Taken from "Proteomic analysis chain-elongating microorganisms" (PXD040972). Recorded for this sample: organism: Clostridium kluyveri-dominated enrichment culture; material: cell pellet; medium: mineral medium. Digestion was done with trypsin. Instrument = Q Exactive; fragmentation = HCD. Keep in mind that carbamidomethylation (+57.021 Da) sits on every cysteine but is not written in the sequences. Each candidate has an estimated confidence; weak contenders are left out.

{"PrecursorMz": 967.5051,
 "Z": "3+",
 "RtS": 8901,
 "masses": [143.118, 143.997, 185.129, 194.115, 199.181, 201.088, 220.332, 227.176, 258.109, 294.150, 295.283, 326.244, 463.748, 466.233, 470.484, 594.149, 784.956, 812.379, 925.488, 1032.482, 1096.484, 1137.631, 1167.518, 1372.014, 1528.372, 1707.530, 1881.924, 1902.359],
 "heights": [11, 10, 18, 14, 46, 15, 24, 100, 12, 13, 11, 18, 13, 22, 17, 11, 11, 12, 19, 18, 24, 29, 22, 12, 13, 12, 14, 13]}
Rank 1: ILVPMINEAVGILAEGIASAEDIDTAM(ox)K, probability 90%
PTMs: oxidation on M27
Calculated mass: 2899.4922 Da
Precursor mass error: +0.4 ppm
Share of listed intensity explained: 61%
Cleavages seen: 7 of 27
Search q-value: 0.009
Assigned peaks:
185.13: internal LA
199.18: a2
201.09: internal EA
227.18: b2
258.11: internal AEG
294.15: y2
326.24: b3
466.23: y4
1032.48: y10-CH4SO
1096.48: y10
1137.63: b11
1167.52: y11